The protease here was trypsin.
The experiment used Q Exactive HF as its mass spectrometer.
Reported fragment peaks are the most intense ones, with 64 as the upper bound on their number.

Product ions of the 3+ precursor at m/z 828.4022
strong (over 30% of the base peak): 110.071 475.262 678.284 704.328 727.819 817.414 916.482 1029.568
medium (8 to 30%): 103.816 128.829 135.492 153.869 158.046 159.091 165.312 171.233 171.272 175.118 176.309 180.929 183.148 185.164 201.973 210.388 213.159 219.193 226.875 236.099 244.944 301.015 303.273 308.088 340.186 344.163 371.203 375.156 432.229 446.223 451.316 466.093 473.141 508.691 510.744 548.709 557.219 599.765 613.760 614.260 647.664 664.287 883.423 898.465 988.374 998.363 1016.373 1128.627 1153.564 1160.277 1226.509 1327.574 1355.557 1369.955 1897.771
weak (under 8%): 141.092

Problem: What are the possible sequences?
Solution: C[Methylthio]WHGRENSPLEVIVINDSGGVR
How sure: 99%

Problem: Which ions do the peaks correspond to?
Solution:
175.12	y1
475.26	y5
704.33	y7
817.41	y8
916.48	y9
1029.57	y10
1128.63	y11
473.14	b3
1016.37	b8
508.69	b8++
557.22	b9++
1226.51	b10
613.76	b10++
1355.56	b11
678.28	b11++
727.82	b12++
371.20	y4-NH3
898.47	y9-H2O
998.36	b8-H2O
548.71	b9-NH3++
308.09	a2
185.16	internal VI-CO
213.16	internal VI
340.19	internal PLE
110.07	imm H
159.09	imm W
614.26	b10++ M+1

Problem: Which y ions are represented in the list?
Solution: y1, y5, y7, y8, y9, y10 and y11.